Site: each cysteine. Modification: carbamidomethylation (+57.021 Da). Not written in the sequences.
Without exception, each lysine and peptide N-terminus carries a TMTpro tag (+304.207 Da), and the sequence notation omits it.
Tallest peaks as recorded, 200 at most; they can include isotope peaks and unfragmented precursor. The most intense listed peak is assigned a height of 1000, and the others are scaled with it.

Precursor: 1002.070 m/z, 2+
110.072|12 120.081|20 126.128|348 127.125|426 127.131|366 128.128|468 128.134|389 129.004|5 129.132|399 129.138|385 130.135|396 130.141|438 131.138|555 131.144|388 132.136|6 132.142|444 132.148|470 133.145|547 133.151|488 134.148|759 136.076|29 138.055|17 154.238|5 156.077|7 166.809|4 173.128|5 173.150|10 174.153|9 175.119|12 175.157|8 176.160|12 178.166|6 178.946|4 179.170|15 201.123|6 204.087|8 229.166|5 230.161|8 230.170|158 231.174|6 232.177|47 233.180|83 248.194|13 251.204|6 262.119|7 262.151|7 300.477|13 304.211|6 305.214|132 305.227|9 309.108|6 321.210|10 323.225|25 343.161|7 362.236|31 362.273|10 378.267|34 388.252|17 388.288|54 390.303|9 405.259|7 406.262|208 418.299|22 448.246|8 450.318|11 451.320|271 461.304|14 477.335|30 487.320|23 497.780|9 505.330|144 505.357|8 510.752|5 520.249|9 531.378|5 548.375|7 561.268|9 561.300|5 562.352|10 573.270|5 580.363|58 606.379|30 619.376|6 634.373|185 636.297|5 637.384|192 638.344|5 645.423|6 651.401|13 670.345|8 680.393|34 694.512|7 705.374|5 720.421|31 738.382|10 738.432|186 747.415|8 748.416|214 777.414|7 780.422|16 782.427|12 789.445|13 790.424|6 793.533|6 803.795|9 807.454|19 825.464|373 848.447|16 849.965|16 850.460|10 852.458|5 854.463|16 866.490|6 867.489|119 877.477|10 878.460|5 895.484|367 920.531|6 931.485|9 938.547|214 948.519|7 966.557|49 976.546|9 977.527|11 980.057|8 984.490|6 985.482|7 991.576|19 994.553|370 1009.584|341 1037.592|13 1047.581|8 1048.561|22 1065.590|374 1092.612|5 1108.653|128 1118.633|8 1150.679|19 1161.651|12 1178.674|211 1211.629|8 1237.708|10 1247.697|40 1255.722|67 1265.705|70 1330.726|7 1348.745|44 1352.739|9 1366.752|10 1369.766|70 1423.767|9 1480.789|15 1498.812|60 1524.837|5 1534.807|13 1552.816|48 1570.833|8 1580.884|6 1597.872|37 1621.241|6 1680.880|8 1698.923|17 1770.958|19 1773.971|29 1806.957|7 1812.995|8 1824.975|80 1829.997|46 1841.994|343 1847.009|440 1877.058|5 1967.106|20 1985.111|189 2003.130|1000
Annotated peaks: 2003.130 precursor, 134.148 tag reporter, 131.138 tag reporter, 133.145 tag reporter, 133.151 tag reporter, 132.148 tag reporter, 128.128 tag reporter, 132.142 tag reporter, 130.141 tag reporter, 127.125 tag reporter, 129.132 tag reporter, 130.135 tag reporter, 128.134 tag reporter, 131.144 tag reporter, 129.138 tag reporter, 1065.590 b7, 825.464 y5, 994.553 b6, 895.484 b5, 127.131 tag reporter, 126.128 tag reporter, 1009.584 y7, 451.320 y1, 938.547 y6, 748.416 b4, 1178.674 b8, 406.262 b1, 637.384 y3, 738.432 y4, 634.373 b3, 505.330 b2, 305.214 intact tag, 1108.653 y8, 867.489 a5, 1369.766 y10, 1265.705 b9, 1255.722 y9, 1498.812 y11, 580.363 y2, 966.557 a6, 1552.816 b12, 1348.745 b10-H2O, 1247.697 b9-H2O, 1597.872 y12, 378.267 a1, 720.421 y4-H2O, 606.379 a3, 477.335 a2, 487.320 b2-H2O, 1048.561 b7-NH3, 120.081 imm. F, 1150.679 a8, 991.576 y7-H2O, 807.454 y5-H2O, 1480.789 y11-H2O, 1534.807 b12-H2O, 1037.592 a7, 1161.651 b8-NH3, 977.527 b6-NH3, 562.352 y2-H2O, 877.477 b5-H2O, 1237.708 y9-H2O, 1366.752 b10, 1423.767 b11, 976.546 b6-H2O, 1352.739 y10-NH3, 1047.581 b7-H2O, 343.161 internal VEN, 262.119 internal NF, 920.531 y6-H2O, 132.136 tag reporter, 619.376 y3-H2O, 201.123 internal LS, 173.128 internal LS-CO, 878.460 b5-NH3
Plausible peptides:
1) TVENFVALSTGEK	99%
Elemental formula: C77[13C]14H149N17[15N]4O28; Explained intensity: 85%; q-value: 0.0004; Protein match: Peptidyl-prolyl cis-trans isomerase (PPIB, A0A9F2MZE3); Taxon: Python bivittatus; Residues whose order the peaks leave open: none

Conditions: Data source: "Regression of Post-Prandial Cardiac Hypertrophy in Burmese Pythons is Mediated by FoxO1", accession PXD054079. Sample: Python bivittatus. The sample: material: heart ventricle tissue; mixed: pooled feeding timepoints (TMT multiplex). Protease for the digest: trypsin. Instrument for these spectra: Q Exactive HF-X. Fragment m/z values are singly charged equivalents where a charge could be assigned, and as recorded otherwise.